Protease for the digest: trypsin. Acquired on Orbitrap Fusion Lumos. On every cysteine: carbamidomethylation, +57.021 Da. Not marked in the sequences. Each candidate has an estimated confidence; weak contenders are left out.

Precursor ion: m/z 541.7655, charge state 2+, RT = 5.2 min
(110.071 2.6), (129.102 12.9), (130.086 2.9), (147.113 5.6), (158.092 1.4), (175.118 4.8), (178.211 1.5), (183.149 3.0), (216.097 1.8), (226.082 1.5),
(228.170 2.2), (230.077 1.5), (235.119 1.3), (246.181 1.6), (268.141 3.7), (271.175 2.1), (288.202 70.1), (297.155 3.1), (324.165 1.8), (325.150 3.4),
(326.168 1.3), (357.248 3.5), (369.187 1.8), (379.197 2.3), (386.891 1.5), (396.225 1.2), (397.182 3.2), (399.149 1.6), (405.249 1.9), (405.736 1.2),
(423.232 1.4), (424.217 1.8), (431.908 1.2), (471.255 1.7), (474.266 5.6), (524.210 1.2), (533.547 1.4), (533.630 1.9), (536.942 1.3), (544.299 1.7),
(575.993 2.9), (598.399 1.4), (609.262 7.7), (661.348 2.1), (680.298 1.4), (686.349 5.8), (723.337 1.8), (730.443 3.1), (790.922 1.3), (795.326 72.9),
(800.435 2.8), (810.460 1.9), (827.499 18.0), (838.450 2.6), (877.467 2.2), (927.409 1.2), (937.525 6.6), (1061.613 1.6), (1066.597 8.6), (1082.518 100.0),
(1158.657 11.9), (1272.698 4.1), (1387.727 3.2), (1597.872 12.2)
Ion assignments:
175.118  y1
288.202  y2
474.266  y4
686.349  y6
268.141  b2
397.182  b3
609.262  b5
680.298  b6
795.326  b7
158.092  y1-NH3
271.175  y2-NH3
369.187  a3
1082.518  precursor
399.149  PDAD internal
Putative IDs: {"[Gln->pyro-Glu]-QREPDADIR": 0.99}
Modifications: cyclisation to pyroglutamate on the N-terminus
Monoisotopic mass: 1081.5152 Da
Mass error: +1.1 ppm
Share of listed intensity explained: 63%
Bonds covered: 6 of 8
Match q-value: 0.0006
Neutral mass: 1081.516 Da
Residues whose order the peaks leave open: Q1-R2, P4-D5